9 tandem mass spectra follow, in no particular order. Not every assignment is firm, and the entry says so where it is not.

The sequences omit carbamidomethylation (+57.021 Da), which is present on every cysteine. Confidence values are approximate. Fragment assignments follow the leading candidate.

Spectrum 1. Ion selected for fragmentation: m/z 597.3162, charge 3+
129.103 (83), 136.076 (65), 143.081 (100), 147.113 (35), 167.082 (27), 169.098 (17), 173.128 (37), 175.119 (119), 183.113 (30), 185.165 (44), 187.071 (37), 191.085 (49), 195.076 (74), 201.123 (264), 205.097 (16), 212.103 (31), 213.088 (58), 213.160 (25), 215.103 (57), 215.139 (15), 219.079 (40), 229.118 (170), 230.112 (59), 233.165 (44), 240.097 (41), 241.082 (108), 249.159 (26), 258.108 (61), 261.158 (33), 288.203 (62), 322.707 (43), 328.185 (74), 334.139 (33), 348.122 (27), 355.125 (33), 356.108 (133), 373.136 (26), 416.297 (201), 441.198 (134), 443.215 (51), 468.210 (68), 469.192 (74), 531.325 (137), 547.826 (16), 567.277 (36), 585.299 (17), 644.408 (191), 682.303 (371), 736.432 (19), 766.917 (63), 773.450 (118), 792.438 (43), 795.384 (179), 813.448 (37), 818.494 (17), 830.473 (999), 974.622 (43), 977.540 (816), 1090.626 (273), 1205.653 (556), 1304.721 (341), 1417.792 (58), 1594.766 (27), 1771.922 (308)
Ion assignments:
175.119: y1
185.165: internal LV-CO
187.071: internal GE
201.123: internal DL-CO
205.097: internal FG
213.160: internal LV
215.103: internal VD
229.118: internal DL
230.112: a2
233.165: internal LF-CO
240.097: b2-H2O
241.082: b2-NH3
258.108: b2
261.158: internal LF
288.203: y2
322.707: y5 2+
328.185: internal DLV
334.139: internal FGE
355.125: b3-H2O
356.108: b3-NH3
373.136: b3
416.297: y3
443.215: internal DLVD
468.210: b4-H2O
469.192: b4-NH3
531.325: y4
567.277: b5-H2O
644.408: y5
682.303: b6-H2O
766.917: y13 2+
773.450: y6
795.384: b7-H2O
813.448: y7-NH3
830.473: y7
977.540: y8
1090.626: y9
1205.653: y10
1304.721: y11
1417.792: y12
What it could be:
1) QEDLVDLFGELDKIR	99%
Mods: none; Protein match: Polyamine-modulated factor 1 (NEMVEDRAFT_v1g236593, A7RSE0)

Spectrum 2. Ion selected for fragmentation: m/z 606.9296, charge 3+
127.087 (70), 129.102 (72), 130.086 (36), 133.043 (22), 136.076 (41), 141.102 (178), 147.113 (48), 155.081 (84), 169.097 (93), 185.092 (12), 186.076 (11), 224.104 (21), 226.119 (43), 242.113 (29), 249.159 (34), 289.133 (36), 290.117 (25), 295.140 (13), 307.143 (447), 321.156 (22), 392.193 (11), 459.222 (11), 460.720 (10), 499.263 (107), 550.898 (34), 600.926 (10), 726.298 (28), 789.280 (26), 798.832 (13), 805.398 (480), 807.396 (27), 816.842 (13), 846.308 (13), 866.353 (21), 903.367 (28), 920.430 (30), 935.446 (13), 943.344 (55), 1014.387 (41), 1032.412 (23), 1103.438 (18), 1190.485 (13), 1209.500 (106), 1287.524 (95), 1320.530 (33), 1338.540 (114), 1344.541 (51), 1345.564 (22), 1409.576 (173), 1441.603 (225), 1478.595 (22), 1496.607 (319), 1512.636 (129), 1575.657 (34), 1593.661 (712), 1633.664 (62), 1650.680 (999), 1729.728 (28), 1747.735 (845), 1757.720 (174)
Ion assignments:
127.087: internal PG-CO
129.102: y1-H2O
130.086: y1-NH3
133.043: immonium C(cam)
141.102: a2
147.113: y1
155.081: internal PG
169.097: b2
185.092: internal PS
224.104: internal GPS-H2O
226.119: b3
242.113: internal GPS
289.133: y2-H2O
290.117: y2-NH3
307.143: y2
392.193: b5-H2O
460.720: y7 2+
499.263: internal DLRN
550.898: y14 3+
600.926: prec-H2O 3+
805.398: y6
816.842: y14-H2O 2+
920.430: y7
1014.387: b10
1209.500: y9
1320.530: y10-H2O
1338.540: y10
1409.576: y11
1478.595: y12-H2O
1496.607: y12
1512.636: b14
1575.657: y13-H2O
1593.661: y13
1633.664: y14-NH3
1650.680: y14
1729.728: y15-H2O
1747.735: y15
What it could be:
1) APGPSAECEDLRNDCK	99%
Mods: only the fixed ones; Protein match: ShKT domain-containing protein (NEMVEDRAFT_v1g241092, A7RW24)

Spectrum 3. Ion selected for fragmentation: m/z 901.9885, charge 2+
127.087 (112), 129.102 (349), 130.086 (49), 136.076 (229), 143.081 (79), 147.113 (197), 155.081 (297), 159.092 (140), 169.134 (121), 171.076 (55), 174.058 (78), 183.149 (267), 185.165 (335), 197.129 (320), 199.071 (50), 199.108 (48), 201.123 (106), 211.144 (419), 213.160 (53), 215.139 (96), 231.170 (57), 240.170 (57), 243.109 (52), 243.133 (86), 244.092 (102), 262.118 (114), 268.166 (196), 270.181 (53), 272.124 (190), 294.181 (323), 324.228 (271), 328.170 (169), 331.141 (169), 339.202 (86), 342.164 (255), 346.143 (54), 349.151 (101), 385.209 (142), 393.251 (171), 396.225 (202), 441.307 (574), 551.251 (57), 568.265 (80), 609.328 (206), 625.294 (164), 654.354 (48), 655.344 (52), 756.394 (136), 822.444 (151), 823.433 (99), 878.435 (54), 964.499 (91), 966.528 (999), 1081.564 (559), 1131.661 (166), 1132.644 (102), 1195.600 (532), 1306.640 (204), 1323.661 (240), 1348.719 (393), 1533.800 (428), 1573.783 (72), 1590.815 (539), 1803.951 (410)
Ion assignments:
127.087: internal GP-CO
129.102: y1-H2O
130.086: y1-NH3
147.113: y1
155.081: internal GP
183.149: internal PL-CO
185.165: a2
211.144: internal PL
213.160: b2
243.109: internal QN
268.166: internal IGP
270.181: b3
294.181: y2
339.202: internal PLQ
393.251: y3
396.225: internal GPLQ
609.328: y5
756.394: y6
966.528: y8
1081.564: y9
1195.600: y10
1306.640: y11-NH3
1323.661: y11
1533.800: y13
1573.783: y14-NH3
1590.815: y14
What it could be:
1) VIGPLQNDPLFSEVFK	99%
Mods: none; Protein match: Uncharacterized protein (NEMVEDRAFT_v1g116629, A7SFL4)

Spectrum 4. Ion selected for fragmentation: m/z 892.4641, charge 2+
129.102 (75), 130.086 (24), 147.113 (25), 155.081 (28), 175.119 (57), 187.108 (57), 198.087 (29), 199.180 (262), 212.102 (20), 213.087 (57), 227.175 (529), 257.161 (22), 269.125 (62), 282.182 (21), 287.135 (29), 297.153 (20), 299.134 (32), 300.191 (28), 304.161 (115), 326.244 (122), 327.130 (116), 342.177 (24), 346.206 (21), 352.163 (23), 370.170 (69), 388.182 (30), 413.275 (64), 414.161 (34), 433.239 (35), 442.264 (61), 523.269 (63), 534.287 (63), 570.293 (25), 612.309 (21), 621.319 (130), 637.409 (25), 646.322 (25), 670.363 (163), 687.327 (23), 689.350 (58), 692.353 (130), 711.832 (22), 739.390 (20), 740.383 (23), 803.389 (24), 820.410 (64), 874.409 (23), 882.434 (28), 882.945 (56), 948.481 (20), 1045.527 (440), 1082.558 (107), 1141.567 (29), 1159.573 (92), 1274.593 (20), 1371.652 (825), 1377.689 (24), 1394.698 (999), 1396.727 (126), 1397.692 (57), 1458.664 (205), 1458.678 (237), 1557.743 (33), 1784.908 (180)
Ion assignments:
129.102: y1-H2O
130.086: y1-NH3
147.113: y1
187.108: internal VS
199.180: a2
212.102: internal NP
213.087: internal PD
227.175: b2
257.161: y2-H2O
269.125: internal QAS-H2O
282.182: internal LVS-H2O
287.135: internal QAS
300.191: internal LVS
326.244: b3
327.130: internal PDN
346.206: y3
388.182: internal QAST
413.275: b4
414.161: internal SPDN
433.239: y4
523.269: y10 2+
534.287: y5
621.319: y6
692.353: y7
739.390: b7
803.389: y8-NH3
820.410: y8
948.481: y9
1045.527: y10
1141.567: y11-H2O
1159.573: y11
1274.593: y12
1371.652: y13
1458.678: y14
1557.743: y15
What it could be:
1) ILVSPDNPQQASTSAQK	99%
Mods: none; Protein match: Vesicle tethering protein Uso1/P115-like head domain-containing protein (NEMVEDRAFT_v1g181511, A7RSQ0)

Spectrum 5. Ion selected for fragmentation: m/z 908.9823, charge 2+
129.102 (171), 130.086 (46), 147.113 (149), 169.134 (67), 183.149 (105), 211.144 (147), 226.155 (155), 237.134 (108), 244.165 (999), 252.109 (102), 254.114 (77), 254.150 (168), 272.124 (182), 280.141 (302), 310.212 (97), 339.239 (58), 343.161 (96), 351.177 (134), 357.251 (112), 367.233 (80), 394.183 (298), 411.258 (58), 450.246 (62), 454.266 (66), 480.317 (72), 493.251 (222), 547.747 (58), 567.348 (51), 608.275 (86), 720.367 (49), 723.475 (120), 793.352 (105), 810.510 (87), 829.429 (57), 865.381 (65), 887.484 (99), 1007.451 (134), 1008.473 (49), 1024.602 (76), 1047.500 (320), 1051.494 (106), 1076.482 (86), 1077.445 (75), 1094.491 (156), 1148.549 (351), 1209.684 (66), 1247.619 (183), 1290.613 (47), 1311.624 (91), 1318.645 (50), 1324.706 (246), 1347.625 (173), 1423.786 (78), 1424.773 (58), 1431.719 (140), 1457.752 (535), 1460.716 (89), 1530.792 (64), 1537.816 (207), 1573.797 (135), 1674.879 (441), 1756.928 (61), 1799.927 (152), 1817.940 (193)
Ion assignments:
129.102: y1-H2O
130.086: y1-NH3
147.113: y1
211.144: b2-NH3
394.183: y3
793.352: y7
1024.602: b9
1423.786: b13
What it could be:
1) KVIDVIAERVNDACSK	55%
2) AGRTSFTAM(+15.99)LTVHALPK	5%
Different peptides fit this precursor.

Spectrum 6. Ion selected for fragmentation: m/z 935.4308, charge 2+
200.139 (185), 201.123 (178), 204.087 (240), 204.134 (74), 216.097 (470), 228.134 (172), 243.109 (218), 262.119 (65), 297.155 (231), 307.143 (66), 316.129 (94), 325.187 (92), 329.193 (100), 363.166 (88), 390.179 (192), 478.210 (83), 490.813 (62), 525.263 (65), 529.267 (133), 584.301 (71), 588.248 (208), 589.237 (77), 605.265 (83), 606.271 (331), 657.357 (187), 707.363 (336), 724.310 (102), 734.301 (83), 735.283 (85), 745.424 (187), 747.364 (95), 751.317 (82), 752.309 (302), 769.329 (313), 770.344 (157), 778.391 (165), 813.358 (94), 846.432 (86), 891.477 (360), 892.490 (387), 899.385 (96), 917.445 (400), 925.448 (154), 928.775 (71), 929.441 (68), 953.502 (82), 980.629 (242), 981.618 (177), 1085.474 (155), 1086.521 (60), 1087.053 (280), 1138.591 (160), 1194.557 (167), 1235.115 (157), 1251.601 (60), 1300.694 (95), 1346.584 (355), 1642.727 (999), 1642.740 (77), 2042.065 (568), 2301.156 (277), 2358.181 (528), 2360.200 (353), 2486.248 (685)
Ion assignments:
200.139: a2
228.134: b2
325.187: b3
525.263: y5
770.344: y7
813.358: y15-NH3 2+
899.385: y8
1085.474: y9
1346.584: y12
1642.727: y15
What it could be:
1) NLPAQGGFWENMSAGYK	90%
Mods: none; Protein match: Membrane insertase YidC/Oxa/ALB C-terminal domain-containing protein (NEMVEDRAFT_v1g33386, A7RMF7)

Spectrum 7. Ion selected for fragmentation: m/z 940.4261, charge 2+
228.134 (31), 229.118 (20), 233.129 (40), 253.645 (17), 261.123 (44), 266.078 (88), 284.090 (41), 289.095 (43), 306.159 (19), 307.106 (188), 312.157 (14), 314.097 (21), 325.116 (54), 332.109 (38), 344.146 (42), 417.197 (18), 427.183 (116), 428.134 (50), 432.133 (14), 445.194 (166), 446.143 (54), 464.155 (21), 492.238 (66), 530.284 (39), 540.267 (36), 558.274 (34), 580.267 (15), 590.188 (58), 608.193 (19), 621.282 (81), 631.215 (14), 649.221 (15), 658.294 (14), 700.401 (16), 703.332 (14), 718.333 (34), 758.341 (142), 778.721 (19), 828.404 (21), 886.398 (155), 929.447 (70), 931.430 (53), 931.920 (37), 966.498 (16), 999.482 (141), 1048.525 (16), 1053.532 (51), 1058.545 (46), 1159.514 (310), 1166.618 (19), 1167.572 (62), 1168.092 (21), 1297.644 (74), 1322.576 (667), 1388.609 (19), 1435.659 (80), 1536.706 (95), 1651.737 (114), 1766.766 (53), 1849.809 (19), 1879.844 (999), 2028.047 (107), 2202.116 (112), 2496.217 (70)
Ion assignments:
229.118: b2
306.159: y2
314.097: internal DDT-H2O
332.109: internal DDT
344.146: b3
417.197: a4
427.183: b4-H2O
445.194: b4
492.238: y3
530.284: a5
540.267: b5-H2O
558.274: b5
621.282: y4
703.332: b6-H2O
718.333: y10 2+
758.341: y5
886.398: y6
931.430: prec-H2O 2+
931.920: prec-NH3 2+
999.482: y7
1159.514: y8
1322.576: y9
1388.609: b11
1435.659: y10
1536.706: y11
1651.737: y12
1766.766: y13
1879.844: prec
What it could be:
1) IDDTIYCIQHEWMR	99%
Mods: only the fixed ones; Protein match: Mitochondrial-processing peptidase subunit beta (NEMVEDRAFT_v1g168160, A7S9Y6)

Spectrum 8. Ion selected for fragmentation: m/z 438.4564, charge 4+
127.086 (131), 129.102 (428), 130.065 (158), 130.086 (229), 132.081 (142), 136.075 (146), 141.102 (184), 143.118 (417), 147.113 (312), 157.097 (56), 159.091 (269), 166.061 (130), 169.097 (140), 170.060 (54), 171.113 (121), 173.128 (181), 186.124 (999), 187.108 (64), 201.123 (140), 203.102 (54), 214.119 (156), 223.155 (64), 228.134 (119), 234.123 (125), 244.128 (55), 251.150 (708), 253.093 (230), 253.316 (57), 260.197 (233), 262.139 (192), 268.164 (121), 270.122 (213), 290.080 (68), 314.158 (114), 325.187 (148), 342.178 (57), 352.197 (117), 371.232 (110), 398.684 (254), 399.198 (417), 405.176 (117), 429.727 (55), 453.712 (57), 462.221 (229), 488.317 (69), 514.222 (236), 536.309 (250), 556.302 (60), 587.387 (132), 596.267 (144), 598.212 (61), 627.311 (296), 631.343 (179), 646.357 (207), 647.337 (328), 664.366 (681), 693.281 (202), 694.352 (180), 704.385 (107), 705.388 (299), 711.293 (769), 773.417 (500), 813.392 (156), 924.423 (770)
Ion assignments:
129.102: y1-H2O
130.086: y1-NH3
147.113: y1
159.091: immonium W
223.155: a2
244.128: y2-H2O
251.150: b2
262.139: y2
314.158: y5 2+
352.197: b3
398.684: y6-NH3 2+
399.198: y3
462.221: y7-H2O 2+
514.222: y4
596.267: b5
627.311: y5
693.281: b6-H2O
711.293: b6
813.392: y6
924.423: y7-NH3
What it could be:
1) LHTEDDVQWLDHDK	99%
Mods: none; Protein match: Talin (NEMVEDRAFT_v1g159935, A7RL15)

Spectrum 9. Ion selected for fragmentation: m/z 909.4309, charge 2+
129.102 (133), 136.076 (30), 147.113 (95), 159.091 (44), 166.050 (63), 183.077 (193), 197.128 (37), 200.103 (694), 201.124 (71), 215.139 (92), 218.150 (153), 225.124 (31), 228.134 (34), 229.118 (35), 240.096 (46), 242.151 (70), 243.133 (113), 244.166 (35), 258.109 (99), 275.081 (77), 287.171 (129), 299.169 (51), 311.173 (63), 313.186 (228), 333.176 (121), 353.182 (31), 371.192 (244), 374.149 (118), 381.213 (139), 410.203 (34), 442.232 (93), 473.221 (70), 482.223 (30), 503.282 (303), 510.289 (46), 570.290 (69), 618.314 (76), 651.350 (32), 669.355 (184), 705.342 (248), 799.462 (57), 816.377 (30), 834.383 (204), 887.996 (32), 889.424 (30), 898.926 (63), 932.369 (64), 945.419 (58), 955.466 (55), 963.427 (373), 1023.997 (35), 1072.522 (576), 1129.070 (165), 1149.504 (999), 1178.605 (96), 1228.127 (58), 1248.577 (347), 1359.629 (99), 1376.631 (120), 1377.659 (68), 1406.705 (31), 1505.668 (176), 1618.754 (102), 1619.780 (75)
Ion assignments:
129.102: y1-H2O
147.113: y1
159.091: immonium W
183.077: b2-NH3
200.103: b2
201.124: y2-NH3
215.139: internal LE-CO
218.150: y2
225.124: internal LE-H2O
228.134: internal QV
229.118: internal LD
240.096: internal EQ-H2O
242.151: internal QL
243.133: internal LE
258.109: internal EQ
313.186: b3
333.176: y3
353.182: internal QLE-H2O
371.192: internal QLE
442.232: b4
482.223: y9 2+
503.282: y5
570.290: b5
618.314: y6
651.350: b6-H2O
669.355: b6
705.342: y7
816.377: y8-H2O
834.383: y8
945.419: y9-H2O
963.427: y9
1149.504: y10
1248.577: y11
1376.631: y12
1505.668: y13
1618.754: y14
What it could be:
1) AQLEQVWEESDGLDAK	99%
Mods: none; Protein match: EF-hand domain-containing protein (NEMVEDRAFT_v1g98857, A7RZI2)

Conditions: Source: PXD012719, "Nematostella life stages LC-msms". The sample originates from Nematostella vectensis. The proteins were cleaved with trypsin. Acquired on Q Exactive. The software merged each recognised isotope cluster into one peak at charge 1.